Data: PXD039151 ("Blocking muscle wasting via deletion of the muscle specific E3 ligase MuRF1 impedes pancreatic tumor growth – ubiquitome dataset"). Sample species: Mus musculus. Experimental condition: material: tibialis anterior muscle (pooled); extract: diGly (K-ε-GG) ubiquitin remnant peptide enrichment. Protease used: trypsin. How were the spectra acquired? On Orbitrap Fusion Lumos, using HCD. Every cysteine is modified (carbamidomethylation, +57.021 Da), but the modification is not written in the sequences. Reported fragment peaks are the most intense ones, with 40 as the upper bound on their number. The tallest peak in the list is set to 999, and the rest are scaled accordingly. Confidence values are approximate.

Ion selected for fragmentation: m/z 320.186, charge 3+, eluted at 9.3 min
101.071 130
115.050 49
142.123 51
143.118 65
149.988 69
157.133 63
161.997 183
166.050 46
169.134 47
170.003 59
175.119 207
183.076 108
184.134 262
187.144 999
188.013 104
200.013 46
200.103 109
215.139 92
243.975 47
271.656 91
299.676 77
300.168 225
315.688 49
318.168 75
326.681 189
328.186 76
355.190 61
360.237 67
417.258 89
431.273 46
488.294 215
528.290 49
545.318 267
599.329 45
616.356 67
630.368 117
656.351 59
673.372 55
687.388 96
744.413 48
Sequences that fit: {"TLAQQK(gg)R": "firm"}
Chemical formula: C39H71N15O13
Calculated monoisotopic mass: 957.5356 Da
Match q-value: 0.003
Protein: Vesicle-associated membrane protein 5 (Vamp5, Q9Z2P8)
Location: 57-63
Taxon: Mus musculus
Measured neutral mass: 957.536 Da
Order not shown by the fragments: T1-L2
Annotated peaks:
187.14: a2
545.32: y3
175.12: y1
101.07: imm. Q
215.14: b2
417.26: y2
656.35: y4-NH3
673.37: y4
528.29: y3-NH3
744.41: y5